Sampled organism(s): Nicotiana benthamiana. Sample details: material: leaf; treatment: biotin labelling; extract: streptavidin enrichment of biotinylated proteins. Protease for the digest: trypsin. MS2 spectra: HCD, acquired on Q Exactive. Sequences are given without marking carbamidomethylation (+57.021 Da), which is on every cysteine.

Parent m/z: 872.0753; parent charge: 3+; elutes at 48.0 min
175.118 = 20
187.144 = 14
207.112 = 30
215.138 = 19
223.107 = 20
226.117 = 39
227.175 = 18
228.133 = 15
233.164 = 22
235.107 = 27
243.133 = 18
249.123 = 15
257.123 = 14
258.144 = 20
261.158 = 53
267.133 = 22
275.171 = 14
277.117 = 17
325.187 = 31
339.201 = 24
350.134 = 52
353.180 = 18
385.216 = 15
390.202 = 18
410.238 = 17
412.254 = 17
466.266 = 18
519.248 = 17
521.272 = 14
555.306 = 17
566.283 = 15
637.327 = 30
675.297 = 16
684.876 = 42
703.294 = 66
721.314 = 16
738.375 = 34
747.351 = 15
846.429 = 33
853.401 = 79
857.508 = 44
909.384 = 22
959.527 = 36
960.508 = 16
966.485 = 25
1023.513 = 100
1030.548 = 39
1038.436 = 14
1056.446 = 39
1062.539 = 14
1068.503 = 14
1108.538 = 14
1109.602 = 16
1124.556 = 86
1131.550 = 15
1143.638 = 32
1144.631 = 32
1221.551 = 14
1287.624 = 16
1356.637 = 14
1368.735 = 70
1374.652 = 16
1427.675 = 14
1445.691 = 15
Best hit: YADLTTEDFLASYTGLDTSFQQK 0.99
PTMs: none
Elemental formula: C117H172N26O42
Monoisotopic mass: 2613.2122 Da
Mass error: -3.1 ppm
Intensity explained: 38%
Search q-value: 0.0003
Precursor neutral mass: 2613.204 Da
Order not fixed by the main ion series: Y1-A2, L4-D8, S19-Q21, Q22-K23
Fragment assignments:
207.112,a2
235.107,b2
258.144,y2-NH3
275.171,y2
350.134,b3
385.216,y3-H2O
637.327,y5
738.375,y6
853.401,y7
909.384,b8
966.485,y8
1023.513,y9
1038.436,b9-H2O
1056.446,b9
1124.556,y10
1287.624,y11
1356.637,y12-H2O
1374.652,y12
1427.675,y13-H2O
1445.691,y13